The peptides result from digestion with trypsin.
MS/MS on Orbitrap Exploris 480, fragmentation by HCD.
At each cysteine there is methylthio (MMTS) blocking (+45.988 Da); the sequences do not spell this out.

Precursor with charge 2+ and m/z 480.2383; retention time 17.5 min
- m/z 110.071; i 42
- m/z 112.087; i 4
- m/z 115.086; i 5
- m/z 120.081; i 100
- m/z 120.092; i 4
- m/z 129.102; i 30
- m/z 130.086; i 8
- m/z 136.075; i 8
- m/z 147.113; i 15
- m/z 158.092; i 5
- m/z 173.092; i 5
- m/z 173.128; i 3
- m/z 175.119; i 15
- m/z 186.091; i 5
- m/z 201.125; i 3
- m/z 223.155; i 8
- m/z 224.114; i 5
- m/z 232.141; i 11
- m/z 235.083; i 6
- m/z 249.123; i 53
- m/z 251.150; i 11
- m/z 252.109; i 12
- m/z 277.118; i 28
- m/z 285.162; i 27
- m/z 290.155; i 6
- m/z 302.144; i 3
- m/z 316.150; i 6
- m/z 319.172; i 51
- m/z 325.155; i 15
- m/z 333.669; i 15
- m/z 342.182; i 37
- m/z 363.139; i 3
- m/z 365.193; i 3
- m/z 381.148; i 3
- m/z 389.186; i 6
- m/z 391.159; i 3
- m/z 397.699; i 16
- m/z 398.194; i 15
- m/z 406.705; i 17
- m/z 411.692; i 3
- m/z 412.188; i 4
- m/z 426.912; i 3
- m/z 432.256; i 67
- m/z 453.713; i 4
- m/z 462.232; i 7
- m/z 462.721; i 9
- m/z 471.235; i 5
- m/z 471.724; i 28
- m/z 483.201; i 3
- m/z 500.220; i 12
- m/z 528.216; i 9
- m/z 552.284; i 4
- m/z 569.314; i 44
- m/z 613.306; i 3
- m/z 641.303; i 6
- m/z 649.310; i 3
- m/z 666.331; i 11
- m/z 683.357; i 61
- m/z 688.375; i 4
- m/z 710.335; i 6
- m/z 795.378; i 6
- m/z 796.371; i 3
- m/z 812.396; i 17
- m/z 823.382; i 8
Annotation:
  110.07 imm. H
  112.09 imm. R-17
  120.08 imm. F
  158.09 y1-17
  173.13 int(LS-28)
  175.12 y1
  201.13 int(LS)
  223.16 int(HL-28)
  224.11 int(NH-28)
  232.14 y2
  249.12 a2
  251.15 int(HL)
  252.11 int(NH)
  277.12 b2
  285.16 y5^2
  302.14 y3-17
  319.17 y3
  333.67 y6-17^2
  342.18 y6^2
  363.14 int(ENH-18)
  365.19 int(NHL)
  381.15 int(ENH)
  391.16 b3
  397.70 y7-18^2
  398.19 y7-17^2
  406.71 y7^2
  432.26 y4
  471.24 parent-18^2
  471.72 parent-17^2
  528.22 b4
  552.28 y5-17
  569.31 y5
  613.31 a5
  641.30 b5
  666.33 y6-17
  683.36 y6
  795.38 y7-17
  812.40 y7
Leading candidate: FENHLSGR
Match confidence: 99%
Modifications: none
Formula: C41H62N14O13
Calculated monoisotopic mass: 958.4621 Da
Precursor mass error: -0.0 ppm
Measured neutral mass: 958.462 Da
Peptide ends: one end was not made by the enzyme